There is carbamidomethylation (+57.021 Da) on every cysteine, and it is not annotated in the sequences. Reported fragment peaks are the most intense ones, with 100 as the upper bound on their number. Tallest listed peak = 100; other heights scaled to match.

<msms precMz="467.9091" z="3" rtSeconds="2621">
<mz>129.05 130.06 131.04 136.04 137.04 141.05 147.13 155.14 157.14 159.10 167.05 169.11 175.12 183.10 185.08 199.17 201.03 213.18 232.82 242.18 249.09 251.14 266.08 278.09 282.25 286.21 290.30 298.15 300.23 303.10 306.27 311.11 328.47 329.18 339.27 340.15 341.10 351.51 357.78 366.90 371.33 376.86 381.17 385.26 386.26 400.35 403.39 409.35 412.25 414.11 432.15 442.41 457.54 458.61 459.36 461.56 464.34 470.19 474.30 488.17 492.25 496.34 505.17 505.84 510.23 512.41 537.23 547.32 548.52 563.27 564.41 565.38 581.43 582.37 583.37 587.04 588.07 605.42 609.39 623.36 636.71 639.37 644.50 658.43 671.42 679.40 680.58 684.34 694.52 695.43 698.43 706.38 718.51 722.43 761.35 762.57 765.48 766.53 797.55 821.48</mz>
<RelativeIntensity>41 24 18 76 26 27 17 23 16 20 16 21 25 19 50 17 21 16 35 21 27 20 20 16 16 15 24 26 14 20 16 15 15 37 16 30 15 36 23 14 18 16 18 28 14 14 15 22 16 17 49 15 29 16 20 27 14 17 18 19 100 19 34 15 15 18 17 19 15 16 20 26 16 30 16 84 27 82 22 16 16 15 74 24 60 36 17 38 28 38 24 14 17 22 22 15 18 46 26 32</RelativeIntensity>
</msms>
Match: VGDHQFLLYSGR[Label:13C(6)15N(4)] 99%
Theoretical neutral mass: 1400.7076 Da
Explained intensity: 21%
Bond coverage: 7 of 11
Source protein: Uncharacterized protein KIAA2013 (KIAA2013, Q8IYS2)
Taxon: Homo sapiens
Observed mass: 1400.705 Da
Fragment assignments:
mz,ion
129.05,a2
136.04,Y immonium
157.14,b2
185.08,y1
242.18,y2
329.18,y3
492.25,y4
537.23,b5 or b9(2+)
605.42,y5
609.39,b11(2+)
623.36,y10(2+)
684.34,b6
718.51,y6

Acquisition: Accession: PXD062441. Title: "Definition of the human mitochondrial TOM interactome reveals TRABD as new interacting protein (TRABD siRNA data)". The sample analysed here came from Homo sapiens. Recorded for this sample: strain: HEK293 Flp-In T-REx; material: whole cell lysate; medium: SILAC DMEM high glucose with 10% dialyzed FBS; time: 72 h after siRNA transfection; silac mix: TRABD siRNA versus non-targeting siRNA. enzyme=trypsin. Fragmentation: HCD; instrument: Orbitrap Ascend. Fragment masses are of low resolution, good to about 0.5 m/z.